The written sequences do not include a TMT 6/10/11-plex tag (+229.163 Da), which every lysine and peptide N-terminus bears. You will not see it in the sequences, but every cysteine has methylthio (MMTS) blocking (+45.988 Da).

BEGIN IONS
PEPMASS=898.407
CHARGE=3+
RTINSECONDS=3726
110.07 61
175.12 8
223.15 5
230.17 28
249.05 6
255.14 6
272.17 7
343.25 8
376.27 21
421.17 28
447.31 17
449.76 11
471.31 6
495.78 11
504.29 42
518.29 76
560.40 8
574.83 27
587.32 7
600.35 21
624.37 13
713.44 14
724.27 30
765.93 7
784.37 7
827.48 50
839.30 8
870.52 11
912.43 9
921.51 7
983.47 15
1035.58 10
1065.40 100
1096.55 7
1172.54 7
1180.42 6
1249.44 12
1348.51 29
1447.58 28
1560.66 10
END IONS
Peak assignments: 110.07 (imm(H)); 175.12 (y1); 230.17 (tag ion); 255.14 (y2-NH3); 272.17 (y2); 343.25 (b1); 421.17 (y3); 471.31 (b2); 518.29 (b7^2+); 574.83 (b8^2+); 600.35 (b3); 624.37 (b9^2+); 713.44 (b4); 724.27 (y6); 765.93 (b12-H3PO4^2+); 827.48 (b5); 839.30 (y7); 1035.58 (b7); 1065.40 (y9); 1180.42 (y10); 1249.44 (y11-H3PO4); 1348.51 (y12-H3PO4); 1447.58 (y13-H3PO4); 1560.66 (y14-H3PO4)
Proposed sequence: LQELNAHIVVS[Phospho]DPEDSTDCPR - very strong, 99%
Modifications: phosphorylation on S11; Molecular formula: C106[13C]4H179N29[15N]O42PS2; Theoretical neutral mass: 2692.2077 Da; Intensity explained: 76%; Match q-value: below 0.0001; Species: Mus musculus; Measured neutral mass: 2692.199 Da; Stretches of unproven order: A6-H7, V10-S11, P13-E14, S16-D18

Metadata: The sample was sourced from Mus musculus. Sample details: strain: C57BL/6J; material: quadriceps muscle; extract: TiO2 phosphopeptide enrichment (acetyl-lysine flow-through); sex: female; mixed groups: young, aged, aged + Corylin, pooled reference. The proteins had been digested by trypsin. The mass spectrometer was Orbitrap Fusion Lumos.